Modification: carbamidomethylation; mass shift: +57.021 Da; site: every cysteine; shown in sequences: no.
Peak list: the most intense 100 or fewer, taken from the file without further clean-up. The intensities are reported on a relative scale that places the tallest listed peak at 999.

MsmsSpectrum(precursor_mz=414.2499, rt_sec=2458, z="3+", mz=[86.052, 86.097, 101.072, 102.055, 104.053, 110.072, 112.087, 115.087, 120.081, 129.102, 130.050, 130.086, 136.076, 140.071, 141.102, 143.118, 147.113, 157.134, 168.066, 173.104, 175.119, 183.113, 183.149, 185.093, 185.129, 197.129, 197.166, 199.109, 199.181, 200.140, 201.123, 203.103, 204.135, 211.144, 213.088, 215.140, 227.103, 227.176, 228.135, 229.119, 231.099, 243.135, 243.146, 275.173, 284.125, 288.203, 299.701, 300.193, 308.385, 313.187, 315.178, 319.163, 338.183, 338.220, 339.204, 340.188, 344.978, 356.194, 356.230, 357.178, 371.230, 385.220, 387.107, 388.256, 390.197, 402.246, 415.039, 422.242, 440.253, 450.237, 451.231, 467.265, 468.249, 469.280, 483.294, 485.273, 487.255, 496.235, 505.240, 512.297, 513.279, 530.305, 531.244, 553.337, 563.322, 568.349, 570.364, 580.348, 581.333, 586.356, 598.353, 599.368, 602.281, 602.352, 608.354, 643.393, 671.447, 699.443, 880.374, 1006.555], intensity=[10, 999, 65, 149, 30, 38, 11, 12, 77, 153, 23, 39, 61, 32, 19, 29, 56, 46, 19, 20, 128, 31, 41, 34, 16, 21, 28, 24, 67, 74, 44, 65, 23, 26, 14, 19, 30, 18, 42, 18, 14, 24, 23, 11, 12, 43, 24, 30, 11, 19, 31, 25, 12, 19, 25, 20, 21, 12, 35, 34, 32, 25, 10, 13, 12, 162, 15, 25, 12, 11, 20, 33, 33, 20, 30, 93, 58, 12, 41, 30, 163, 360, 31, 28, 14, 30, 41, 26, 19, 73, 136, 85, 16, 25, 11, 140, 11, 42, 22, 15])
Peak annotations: [(86.097, "imm(L/I)"), (101.072, "imm(Q)"), (102.055, "imm(E)"), (112.087, "imm(R-NH3)"), (175.119, "y1+"), (199.181, "internal-IL-CO"), (200.140, "internal-NL-CO"), (215.140, "internal-LE-CO"), (227.176, "internal-IL"), (228.135, "internal-NL"), (243.135, "internal-LE"), (243.146, "b2+"), (288.203, "y2+"), (338.220, "b3-H2O+"), (339.204, "b3-NH3+"), (356.194, "internal-LQN"), (356.230, "b3+"), (357.178, "internal-NLE"), (385.220, "y3-NH3+"), (402.246, "y3+"), (467.265, "b4-H2O+"), (468.249, "b4-NH3+"), (469.280, "internal-ILQN"), (485.273, "b4+"), (512.297, "y4-H2O+"), (513.279, "y4-NH3+"), (530.305, "y4+"), (570.364, "a5+"), (580.348, "b5-H2O+"), (581.333, "b5-NH3+"), (598.353, "b5+"), (643.393, "y5+")]
Candidates:
* KNLEILQNIR (firm, 99%)
Chemical formula: C54H97N17O16; Bond coverage: 8 of 9; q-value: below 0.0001; From protein: DNA mismatch repair protein MutS (mutS, A0A0B7GVD8); Order not fixed by the main ion series: K1-N2

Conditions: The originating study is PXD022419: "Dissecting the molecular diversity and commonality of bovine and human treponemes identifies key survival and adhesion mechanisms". The sample: organism: Treponema phagedenis; material: cell pellet. The digesting enzyme was trypsin. Note that the instrument was Q Exactive.